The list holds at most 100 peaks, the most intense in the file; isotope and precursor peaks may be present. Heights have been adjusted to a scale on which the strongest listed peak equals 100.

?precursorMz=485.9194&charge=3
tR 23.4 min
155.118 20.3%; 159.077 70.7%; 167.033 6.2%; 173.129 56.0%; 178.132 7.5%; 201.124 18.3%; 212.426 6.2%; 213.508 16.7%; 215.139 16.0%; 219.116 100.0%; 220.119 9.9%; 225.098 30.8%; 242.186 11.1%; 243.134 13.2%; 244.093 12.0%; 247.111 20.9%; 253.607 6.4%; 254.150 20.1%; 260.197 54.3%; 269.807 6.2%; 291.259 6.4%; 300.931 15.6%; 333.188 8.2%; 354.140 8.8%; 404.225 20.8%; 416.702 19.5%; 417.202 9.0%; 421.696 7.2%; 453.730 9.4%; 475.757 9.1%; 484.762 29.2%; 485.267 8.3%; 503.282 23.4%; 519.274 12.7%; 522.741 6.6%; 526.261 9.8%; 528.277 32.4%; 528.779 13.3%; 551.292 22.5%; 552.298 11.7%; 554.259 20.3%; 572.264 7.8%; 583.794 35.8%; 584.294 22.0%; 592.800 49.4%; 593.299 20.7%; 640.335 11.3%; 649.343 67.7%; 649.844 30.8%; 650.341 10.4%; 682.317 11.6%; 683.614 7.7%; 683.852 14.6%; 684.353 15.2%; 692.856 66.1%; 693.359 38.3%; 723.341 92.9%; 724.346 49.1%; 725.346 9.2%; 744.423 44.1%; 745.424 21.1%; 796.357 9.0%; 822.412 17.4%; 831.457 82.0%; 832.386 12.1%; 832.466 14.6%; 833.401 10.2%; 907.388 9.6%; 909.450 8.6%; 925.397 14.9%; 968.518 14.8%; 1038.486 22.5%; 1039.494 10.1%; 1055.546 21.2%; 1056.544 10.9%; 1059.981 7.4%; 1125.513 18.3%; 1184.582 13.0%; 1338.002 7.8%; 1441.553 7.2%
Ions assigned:
260.197,y2 +IK
503.282,y4 +NE
744.423,y7 +GAL
831.457,y8 +S
968.518,y9 +H
1055.546,y10 +S
528.277,y10^2
1184.582,y11 +E
592.800,y11^2
649.343,y12^2 +L
692.856,y13^2 +S
159.077,b2 +AS
242.186,y2-18
475.757,y9-18^2
519.274,y10-18^2
583.794,y11-18^2
640.335,y12-18^2
683.852,y13-18^2
254.150,b3-18
173.129,SL-28 internal
201.124,SL internal
215.139,LE-28 internal
225.098,SH internal
243.134,LE internal
244.093,NE internal
354.140,ESH internal
528.779,y10^2 M+1
584.294,y11-18^2 M+1
593.299,y11^2 M+1
649.844,y12^2 M+1
650.341,y12^2 M+2
684.353,y13-18^2 M+1
693.359,y13^2 M+1
745.424,y7 M+1
832.466,y8 M+1
1056.544,y10 M+1
Candidates, best first:
1) ASLESHSGALNEIK (99%)
Elemental formula: C61H102N18O23
Calculated mass: 1454.7365 Da
Share of listed intensity explained: 58%

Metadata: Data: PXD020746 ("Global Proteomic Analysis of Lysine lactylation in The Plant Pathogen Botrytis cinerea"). Proteome-wide survey of lysine lactylation in the necrotrophic plant pathogen Botrytis cinerea. Mycelial proteins from a pooled set of cultures were digested, lactylated peptides were enriched with a pan anti-lactyllysine antibody and identified by LC-MS/MS; there is no comparison between conditions. Mycelia grown in YEPD, lysed in urea buffer, TCA/acetone precipitated, trypsin digested, high-pH reverse-phase fractionated, anti-lactyllysine immunoaffinity enriched; nanoLC C18 reversed-phase, Q Exactive Orbitrap data-dependent MS/MS. The proteins were cleaved with trypsin. Recorded with HCD fragmentation (instrument: Q Exactive HF).